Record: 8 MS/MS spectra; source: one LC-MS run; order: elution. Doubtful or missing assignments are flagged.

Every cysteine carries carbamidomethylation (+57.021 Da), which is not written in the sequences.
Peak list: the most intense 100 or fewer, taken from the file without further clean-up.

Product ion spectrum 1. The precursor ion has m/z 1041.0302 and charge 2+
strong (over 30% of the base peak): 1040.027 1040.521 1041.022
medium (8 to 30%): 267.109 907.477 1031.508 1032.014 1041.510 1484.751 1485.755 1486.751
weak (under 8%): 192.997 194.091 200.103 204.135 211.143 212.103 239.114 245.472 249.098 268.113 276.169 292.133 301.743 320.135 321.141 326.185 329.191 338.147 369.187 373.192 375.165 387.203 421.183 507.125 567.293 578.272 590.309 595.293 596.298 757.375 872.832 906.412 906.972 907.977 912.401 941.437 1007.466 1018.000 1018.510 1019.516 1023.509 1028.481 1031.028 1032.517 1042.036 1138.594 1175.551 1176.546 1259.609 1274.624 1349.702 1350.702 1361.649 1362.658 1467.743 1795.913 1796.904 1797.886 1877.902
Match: HEATRPLVFSPNYYQTR selected as M+2
Reliability: 0.99
Could also be: n/a
Intensity explained: 84%
Fragment ions:
1040.521: precursor++ isotope
1041.022: precursor++ 2nd isotope
1040.027: precursor++
1485.755: y12+ isotope
1484.751: y12+
267.109: b2+
907.477: y15++ isotope
1032.014: precursor-NH3++ isotope
1486.751: y12+ 2nd isotope
1031.508: precursor-NH3++
1175.551: y9+
907.977: y15++ 2nd isotope
1032.517: precursor-NH3++ 2nd isotope
320.135: b3-H2O+
1028.481: y8+
249.098: b2-H2O+
595.293: b5+
239.114: a2+
1796.904: y15-NH3+ isotope
1349.702: b12+
1176.546: y9+ isotope
578.272: b5-NH3+
1138.594: b10+
1350.702: b12+ isotope
1031.028: precursor-H2O++
1795.913: y15-NH3+
567.293: y4+
941.437: y7+
906.972: y15++
212.103: internal PN
596.298: b5+ isotope
375.165: internal PNY
1467.743: y12-NH3+
1274.624: y10+
387.203: y3-NH3+
421.183: b4-H2O+
276.169: y2+
211.143: internal PL
338.147: b3+
329.191: internal ATR
321.141: b3-H2O+ isotope
268.113: b2+ isotope

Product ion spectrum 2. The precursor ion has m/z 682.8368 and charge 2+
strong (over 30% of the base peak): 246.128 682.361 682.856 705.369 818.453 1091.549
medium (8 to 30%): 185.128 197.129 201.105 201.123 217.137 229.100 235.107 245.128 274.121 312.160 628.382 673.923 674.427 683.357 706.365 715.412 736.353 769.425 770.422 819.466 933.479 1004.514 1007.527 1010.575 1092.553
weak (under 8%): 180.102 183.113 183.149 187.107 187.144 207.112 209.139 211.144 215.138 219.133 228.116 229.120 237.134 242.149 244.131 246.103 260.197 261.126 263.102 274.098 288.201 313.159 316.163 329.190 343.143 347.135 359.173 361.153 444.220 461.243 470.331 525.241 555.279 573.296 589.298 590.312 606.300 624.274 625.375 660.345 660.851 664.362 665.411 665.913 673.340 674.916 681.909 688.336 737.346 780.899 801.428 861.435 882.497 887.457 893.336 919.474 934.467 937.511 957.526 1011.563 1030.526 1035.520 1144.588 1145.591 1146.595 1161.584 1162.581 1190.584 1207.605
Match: CISADLPFAQSR
Reliability: 0.99
Could also be: n/a
Mass error: +2.6 ppm; Intensity explained: 38%
Fragment ions:
246.128: a2+
1091.549: y10+
705.369: y6+
818.453: y7+
933.479: y8+
1004.514: y9+
1092.553: y10+ isotope
274.121: b2+
201.123: internal IS
245.128: y2-NH3+
688.336: y6-NH3+
361.153: b3+
343.143: b3-H2O+
316.163: internal PFA
444.220: y4-NH3+
183.149: internal LP-CO
211.144: internal LP
183.113: internal IS-H2O
461.243: y4+
590.312: y5-H2O+
801.428: y7-NH3+
229.120: internal DL

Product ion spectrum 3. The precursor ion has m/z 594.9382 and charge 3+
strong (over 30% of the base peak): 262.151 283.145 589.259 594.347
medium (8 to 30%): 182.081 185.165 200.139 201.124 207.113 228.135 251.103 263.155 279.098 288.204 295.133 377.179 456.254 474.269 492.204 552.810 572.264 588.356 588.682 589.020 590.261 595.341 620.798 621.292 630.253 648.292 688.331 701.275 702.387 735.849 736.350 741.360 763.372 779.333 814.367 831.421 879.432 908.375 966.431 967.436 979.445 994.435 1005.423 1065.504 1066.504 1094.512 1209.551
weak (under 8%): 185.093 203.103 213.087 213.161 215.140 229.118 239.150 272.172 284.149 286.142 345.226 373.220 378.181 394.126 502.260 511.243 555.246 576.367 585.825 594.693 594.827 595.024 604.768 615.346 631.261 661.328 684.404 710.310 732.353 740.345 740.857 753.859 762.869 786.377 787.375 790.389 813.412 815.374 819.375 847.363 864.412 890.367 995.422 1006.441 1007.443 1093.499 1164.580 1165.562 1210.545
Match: NLELCFPEMSEQER selected as M+1
Reliability: 0.55
Could also be: n/a
Fragment ions:
648.292: y5+
779.333: y6+
200.139: a2+
1005.423: y8+
228.135: b2+
908.375: y7+
890.367: y7-H2O+

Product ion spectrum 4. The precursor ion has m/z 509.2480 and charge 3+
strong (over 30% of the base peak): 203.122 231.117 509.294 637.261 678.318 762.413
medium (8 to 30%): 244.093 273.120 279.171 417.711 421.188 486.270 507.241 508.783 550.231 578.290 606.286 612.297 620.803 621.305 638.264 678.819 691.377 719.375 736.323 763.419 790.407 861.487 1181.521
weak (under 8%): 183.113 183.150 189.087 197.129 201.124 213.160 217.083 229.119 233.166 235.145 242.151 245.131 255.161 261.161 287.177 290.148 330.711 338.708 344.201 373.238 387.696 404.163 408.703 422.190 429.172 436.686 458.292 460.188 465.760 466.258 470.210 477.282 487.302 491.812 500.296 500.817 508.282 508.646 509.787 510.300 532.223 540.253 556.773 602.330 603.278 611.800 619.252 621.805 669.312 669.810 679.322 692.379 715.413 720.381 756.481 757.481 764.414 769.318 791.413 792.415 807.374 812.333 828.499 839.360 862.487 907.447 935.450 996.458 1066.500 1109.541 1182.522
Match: GIDQVALAVSEMDR with a sodium ion in place of a proton (+21.982 Da) (unlocalised)
Reliability: 0.90
Could also be: n/a
Fragment ions:
762.413: a8+
637.261: y5+
678.318: y12++
790.407: b8+
691.377: a7+
421.188: y3+
678.819: y12++ isotope
719.375: b7+
763.419: a8+ isotope
550.231: y4+
638.264: y5+ isotope
606.286: b6+
578.290: a6+
736.323: y6+
273.120: y2-NH3+
791.413: b8+ isotope
669.312: y12-H2O++
679.322: y12++ 2nd isotope
404.163: y3-NH3+
669.810: y12-H2O++ isotope
532.223: y4-H2O+
807.374: y7+
290.148: y2+
422.190: y3+ isotope
720.381: b7+ isotope
792.415: b8+ 2nd isotope
692.379: a7+ isotope
619.252: y5-H2O+

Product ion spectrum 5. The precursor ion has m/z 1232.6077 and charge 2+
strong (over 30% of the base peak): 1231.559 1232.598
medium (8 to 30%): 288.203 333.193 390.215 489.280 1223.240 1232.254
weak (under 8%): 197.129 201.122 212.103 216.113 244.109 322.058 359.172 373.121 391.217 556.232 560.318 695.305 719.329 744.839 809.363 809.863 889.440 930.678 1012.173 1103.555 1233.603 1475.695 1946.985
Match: LTPNFSTWRPCDQVEAAVGWK selected as M+2
Reliability: 0.90
Could also be: n/a
Intensity explained: 22%
Fragment ions:
390.215: y3+
333.193: y2+
489.280: y4+
212.103: internal PN
391.217: y3+ isotope
1475.695: b12+
560.318: y5+
1103.555: b9+
359.172: internal PNF
244.109: internal GW
216.113: internal GW-CO
197.129: b2-H2O+

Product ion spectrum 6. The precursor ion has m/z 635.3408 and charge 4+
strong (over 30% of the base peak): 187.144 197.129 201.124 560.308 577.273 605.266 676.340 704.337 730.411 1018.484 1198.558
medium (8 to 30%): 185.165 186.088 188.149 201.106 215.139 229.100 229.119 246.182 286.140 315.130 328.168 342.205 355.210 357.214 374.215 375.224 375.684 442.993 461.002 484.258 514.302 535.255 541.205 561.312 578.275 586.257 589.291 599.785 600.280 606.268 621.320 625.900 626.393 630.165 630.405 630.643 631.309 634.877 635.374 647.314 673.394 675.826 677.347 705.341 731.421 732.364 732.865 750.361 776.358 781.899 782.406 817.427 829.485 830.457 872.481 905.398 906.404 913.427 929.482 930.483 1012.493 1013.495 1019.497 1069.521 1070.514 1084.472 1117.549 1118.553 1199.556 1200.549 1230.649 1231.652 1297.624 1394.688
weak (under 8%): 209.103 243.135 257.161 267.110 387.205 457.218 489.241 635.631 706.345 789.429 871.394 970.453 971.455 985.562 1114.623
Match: TIPVPMVVGHEYVGEVVGIGQEVK selected as M+2
Reliability: 0.90
Could also be: n/a
Intensity explained: 26%
Fragment ions:
187.144: a2+
730.411: y7+
560.308: y5+
197.129: b2-H2O+
215.139: b2+
829.485: y8+
673.394: y6+
315.130: internal GQE
561.312: y5+ isotope
484.258: internal PMVVG
246.182: y2+
357.214: y3-H2O+
328.168: internal VPM
286.140: internal VGE
188.149: a2+ isotope
621.320: internal PMVVGH
375.224: y3+
387.205: internal MVVG
243.135: y4-H2O++
1114.623: y11+

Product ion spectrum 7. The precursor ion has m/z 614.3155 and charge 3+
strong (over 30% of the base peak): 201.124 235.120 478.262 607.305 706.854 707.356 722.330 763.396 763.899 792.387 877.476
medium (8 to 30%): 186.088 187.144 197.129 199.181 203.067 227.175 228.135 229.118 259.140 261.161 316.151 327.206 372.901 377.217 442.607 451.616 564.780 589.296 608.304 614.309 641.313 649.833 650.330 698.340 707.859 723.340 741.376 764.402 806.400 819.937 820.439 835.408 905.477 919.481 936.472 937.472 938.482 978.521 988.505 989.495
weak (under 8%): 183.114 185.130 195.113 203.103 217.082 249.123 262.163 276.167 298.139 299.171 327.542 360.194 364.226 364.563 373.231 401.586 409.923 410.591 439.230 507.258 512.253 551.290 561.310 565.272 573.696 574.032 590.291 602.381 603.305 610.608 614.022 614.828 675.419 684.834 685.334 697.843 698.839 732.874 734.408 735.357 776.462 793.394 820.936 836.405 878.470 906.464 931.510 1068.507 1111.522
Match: not identified

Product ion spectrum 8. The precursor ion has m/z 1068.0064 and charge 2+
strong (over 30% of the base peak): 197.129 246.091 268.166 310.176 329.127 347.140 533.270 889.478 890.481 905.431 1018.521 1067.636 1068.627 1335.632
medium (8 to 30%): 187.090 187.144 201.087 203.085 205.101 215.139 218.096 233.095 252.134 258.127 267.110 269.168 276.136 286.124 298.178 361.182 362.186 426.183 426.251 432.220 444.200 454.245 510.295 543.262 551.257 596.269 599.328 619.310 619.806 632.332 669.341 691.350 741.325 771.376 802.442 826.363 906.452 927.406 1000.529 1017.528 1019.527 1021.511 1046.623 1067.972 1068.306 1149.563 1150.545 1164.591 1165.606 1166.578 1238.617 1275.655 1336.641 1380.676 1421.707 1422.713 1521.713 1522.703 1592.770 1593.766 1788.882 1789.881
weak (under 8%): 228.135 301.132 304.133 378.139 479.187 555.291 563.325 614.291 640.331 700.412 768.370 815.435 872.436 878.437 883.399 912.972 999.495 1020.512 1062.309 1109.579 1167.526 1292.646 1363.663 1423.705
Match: (carb)-AMTPVAWWMLHEETVYK
Reliability: 0.90
Could also be: n/a
Mass error: -1.6 ppm; Intensity explained: 42%
Fragment ions:
268.166: internal PVA
246.091: b2+
347.140: b3+
310.176: y2+
905.431: y7+
329.127: b3-H2O+
1335.632: y10+
1018.521: y8+
1336.641: y10+ isotope
1019.527: y8+ isotope
444.200: b4+
454.245: internal PVAW
1592.770: y12+
1788.882: y14+
1789.881: y14+ isotope
426.183: b4-H2O+
1522.703: y11+ isotope
218.096: a2+
510.295: y4+
543.262: b5+
269.168: internal PVA isotope
1149.563: y9+
1521.713: y11+
1593.766: y12+ isotope
298.178: internal TPV
1000.529: y8-H2O+
768.370: y6+
614.291: b6+

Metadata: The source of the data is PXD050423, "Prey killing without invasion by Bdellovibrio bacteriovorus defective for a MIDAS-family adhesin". Sample details: organism: Escherichia coli prey with Bdellovibrio bacteriovorus predator; strain: B. bacteriovorus HD100 Δbd0875 on E. coli S17-1; material: empty bdelloplasts enriched by Percoll gradient; genotype: predator deletion of bd0875 (MIDAS adhesin). Proteolytic enzyme: trypsin. MS/MS on Q Exactive, fragmentation by HCD.